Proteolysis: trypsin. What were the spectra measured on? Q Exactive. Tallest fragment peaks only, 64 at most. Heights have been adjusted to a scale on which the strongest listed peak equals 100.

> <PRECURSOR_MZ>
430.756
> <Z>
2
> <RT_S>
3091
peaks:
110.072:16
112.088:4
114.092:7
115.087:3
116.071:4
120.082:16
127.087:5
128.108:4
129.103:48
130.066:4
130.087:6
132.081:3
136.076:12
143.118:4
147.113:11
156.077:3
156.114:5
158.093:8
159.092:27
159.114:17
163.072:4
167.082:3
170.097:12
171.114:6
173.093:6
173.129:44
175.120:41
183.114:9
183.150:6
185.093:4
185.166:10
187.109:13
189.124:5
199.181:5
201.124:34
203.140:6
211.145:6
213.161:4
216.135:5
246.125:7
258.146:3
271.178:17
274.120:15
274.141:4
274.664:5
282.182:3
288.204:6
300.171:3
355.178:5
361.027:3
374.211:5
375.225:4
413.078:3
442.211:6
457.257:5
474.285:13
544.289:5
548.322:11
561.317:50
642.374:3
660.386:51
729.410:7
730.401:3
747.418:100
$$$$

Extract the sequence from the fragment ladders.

The neutral mass of the precursor (m/z 430.756, 2+) is 859.497 Da.

Start at 19.018 (water plus a proton) and follow the y series from the C-terminus:
y1 175.120: +156.102 = R
y2 288.204: +113.084 = L/I
y3 474.285: +186.081 = W
y4 561.317: +87.032 = S
y5 660.386: +99.069 = V
y6 747.418: +87.032 = S
Step from the last y ion to MH+: 113.09 = L/I

Matched peptide: ISVSWLR. Calculated mass: 859.492 Da. The masses do not tell L from I, so that choice is not read from the ladders.

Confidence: 99%
Ion assignments:
ion	m/z
imm R-17	112.088
y1-17	158.093
imm W	159.092
int SV-28	159.114
a2	173.129
y1	175.120
b2-18	183.114
int SV	187.109
b2	201.124
int SW-28	246.125
y2-17	271.178
int SW	274.120
int SVS	274.141
b3-18	282.182
y2	288.204
int WL	300.171
y6^2	374.211
y3-17	457.257
y3	474.285
y4-17	544.289
y4	561.317
y5-18	642.374
y5	660.386
y6-18	729.410
y6	747.418